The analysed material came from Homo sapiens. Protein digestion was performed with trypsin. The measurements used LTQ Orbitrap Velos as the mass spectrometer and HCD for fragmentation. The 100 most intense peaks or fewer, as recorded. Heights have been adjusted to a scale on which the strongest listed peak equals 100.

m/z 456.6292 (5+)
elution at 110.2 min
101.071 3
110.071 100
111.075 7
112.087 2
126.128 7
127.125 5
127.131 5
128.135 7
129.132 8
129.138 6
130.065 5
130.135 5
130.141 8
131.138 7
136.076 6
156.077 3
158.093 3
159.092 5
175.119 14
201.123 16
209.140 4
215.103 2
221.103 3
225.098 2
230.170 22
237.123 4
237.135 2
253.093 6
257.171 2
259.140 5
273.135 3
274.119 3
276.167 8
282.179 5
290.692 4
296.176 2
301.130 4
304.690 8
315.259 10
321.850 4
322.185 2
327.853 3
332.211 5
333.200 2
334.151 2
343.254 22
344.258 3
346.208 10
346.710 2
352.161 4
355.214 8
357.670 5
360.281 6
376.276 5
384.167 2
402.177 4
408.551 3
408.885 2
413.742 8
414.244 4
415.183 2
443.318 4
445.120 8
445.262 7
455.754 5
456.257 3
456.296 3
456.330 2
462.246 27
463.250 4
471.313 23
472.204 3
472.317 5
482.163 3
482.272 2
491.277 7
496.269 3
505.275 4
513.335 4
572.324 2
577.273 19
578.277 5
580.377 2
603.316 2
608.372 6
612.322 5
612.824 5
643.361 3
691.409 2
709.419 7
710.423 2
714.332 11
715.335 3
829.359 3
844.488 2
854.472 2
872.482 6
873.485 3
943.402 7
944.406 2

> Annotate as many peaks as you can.
175.119 y1 +R | 276.167 y2 +T | 462.246 y3 +W | 577.273 y4 +D | 714.332 y5 +H | 357.670 y5^2 | 829.359 y6 +D | 415.183 y6^2 | 943.402 y7 +N | 472.204 y7^2 | 343.254 b1 +[+229.1629]-I | 471.313 b2 +Q | 608.372 b3 +H | 304.690 b3^2 | 709.419 b4 +T | 355.214 b4^2 | 872.482 b5 +Y | 505.275 b6^2 +H | 612.322 b8^2 +VD | 408.551 b8^3 | 158.093 y1-NH3 | 259.140 y2-NH3 | 296.176 b3-NH3^2 | 691.409 b4-H2O | 346.208 b4-H2O^2 | 854.472 b5-H2O | 496.269 b6-H2O^2 | 603.316 b8-H2O^2 | 315.259 a1 | 443.318 a2 | 580.377 a3 | 844.488 a5 | 209.140 int. HV-CO | 215.103 int. VD | 225.098 int. DH-CO | 237.135 int. HV | 253.093 int. DH | 273.135 int. YH-CO | 301.130 int. YH | 352.161 int. HVD | 384.167 int. HTY-H2O | 402.177 int. HTY | 482.163 int. NDHD | 101.071 imm Q | 110.071 imm H | 112.087 imm R-NH3 | 136.076 imm Y | 159.092 imm W | 230.170 tag ion | 126.128 reporter ion | 127.125 reporter ion | 127.131 reporter ion | 128.135 reporter ion | 129.132 reporter ion | 129.138 reporter ion | 130.135 reporter ion | 130.141 reporter ion | 131.138 reporter ion | 111.075 imm H+i | 344.258 b1+i | 346.710 b4-H2O^2+i | 408.885 b8^3+i | 463.250 y3+i | 472.317 b2+i | 578.277 y4+i | 612.824 b8^2+i | 710.423 b4+i | 715.335 y5+i | 873.485 b5+i | 944.406 y7+i

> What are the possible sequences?
[+229.1629]-IQHTYHVDINDHDWTR
Posterior probability: 99%

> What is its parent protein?
Semenogelin-2 (SEMG2, Q02383), residues 65 to 80.

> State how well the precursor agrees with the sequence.
The expected m/z is 456.6289, making the error +0.6 ppm.